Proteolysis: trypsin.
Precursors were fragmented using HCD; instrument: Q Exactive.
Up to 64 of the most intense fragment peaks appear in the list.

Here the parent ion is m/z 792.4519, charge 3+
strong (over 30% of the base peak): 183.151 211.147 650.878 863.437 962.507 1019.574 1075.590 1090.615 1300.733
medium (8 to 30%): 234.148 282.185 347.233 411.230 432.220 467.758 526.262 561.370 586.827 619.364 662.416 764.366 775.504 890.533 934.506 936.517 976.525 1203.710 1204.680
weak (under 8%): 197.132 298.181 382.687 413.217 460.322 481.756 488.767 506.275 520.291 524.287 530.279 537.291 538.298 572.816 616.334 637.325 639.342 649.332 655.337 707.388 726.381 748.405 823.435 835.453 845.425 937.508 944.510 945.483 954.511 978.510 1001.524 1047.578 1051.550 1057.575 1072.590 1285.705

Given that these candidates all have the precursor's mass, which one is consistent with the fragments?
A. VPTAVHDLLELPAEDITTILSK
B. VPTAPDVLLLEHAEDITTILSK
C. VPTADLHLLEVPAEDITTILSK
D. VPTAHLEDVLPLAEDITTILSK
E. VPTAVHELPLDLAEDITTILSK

It's D: VPTAHLEDVLPLAEDITTILSK.

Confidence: high, 99%
Fragment ions:
234.148 → y2
347.233 → y3
460.322 → y4
561.370 → y5
662.416 → y6
775.504 → y7
890.533 → y8
1019.574 → y9
1090.615 → y10
1203.710 → y11
1300.733 → y12
650.878 → y12++
197.132 → b2
298.181 → b3
506.275 → b5
619.364 → b6
748.405 → b7
863.437 → b8
432.220 → b8++
962.507 → b9
481.756 → b9++
1075.590 → b10
538.298 → b10++
586.827 → b11++
1072.590 → y10-H2O
537.291 → y10-NH3++
845.425 → b8-H2O
944.510 → b9-H2O
1057.575 → b10-H2O
934.506 → a9
183.151 → int(LP-CO)
211.147 → int(LP)
282.185 → int(PLA)
411.230 → int(PLAE)
520.291 → int(PTAHL)
639.342 → int(PLAEDI)